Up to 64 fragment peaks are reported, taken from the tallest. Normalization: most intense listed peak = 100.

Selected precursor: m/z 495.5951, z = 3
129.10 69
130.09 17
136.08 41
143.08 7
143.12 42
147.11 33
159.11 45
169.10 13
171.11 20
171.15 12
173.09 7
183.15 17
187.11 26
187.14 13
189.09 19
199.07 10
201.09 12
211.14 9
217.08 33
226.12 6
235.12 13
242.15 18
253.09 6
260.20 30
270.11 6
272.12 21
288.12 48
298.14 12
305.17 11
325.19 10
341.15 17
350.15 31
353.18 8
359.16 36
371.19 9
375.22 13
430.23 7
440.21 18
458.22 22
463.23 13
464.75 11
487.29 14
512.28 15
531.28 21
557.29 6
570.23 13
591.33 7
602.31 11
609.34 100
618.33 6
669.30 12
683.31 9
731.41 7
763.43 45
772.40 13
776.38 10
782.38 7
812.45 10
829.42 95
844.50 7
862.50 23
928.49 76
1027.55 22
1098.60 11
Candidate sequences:
  VSEAAVVGYPHDIK, 0.75
  VSEAAVVGYPHDLK, 0.20
Leucine and isoleucine cannot be told apart here.
Peak identities for the first candidate: 129.10 -> y1-H2O+ | 130.09 -> y1-NH3+ | 136.08 -> imm(Y) | 143.08 -> int AA | 143.12 -> int AV-CO | 147.11 -> y1+ | 159.11 -> a2+ | 169.10 -> b2-H2O+ | 171.11 -> int AV | 173.09 -> int EA-CO | 187.11 -> b2+ | 189.09 -> int SE-CO | 199.07 -> int SE-H2O | 201.09 -> int EA | 217.08 -> int SE | 235.12 -> int PH | 242.15 -> int AAV | 253.09 -> int HD | 260.20 -> y2+ | 270.11 -> int SEA-H2O | 272.12 -> int EAA | 288.12 -> int SEA | 298.14 -> b3-H2O+ | 305.17 -> y5++ | 350.15 -> int PHD | 359.16 -> int SEAA | 371.19 -> int EAAV | 375.22 -> y3+ | 430.23 -> a5+ | 440.21 -> b5-H2O+ | 458.22 -> b5+ | 463.23 -> int PHDI | 464.75 -> y8++ | 512.28 -> y4+ | 557.29 -> b6+ | 591.33 -> y5-H2O+ | 609.34 -> y5+ | 772.40 -> y6+ | 829.42 -> y7+ | 928.49 -> y8+ | 1027.55 -> y9+ | 1098.60 -> y10+

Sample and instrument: This one is from Methylocystis hydrogenophila. Conditions of this sample: strain: SC2; material: cells. Digestion enzyme: trypsin. Note that the instrument was Q Exactive.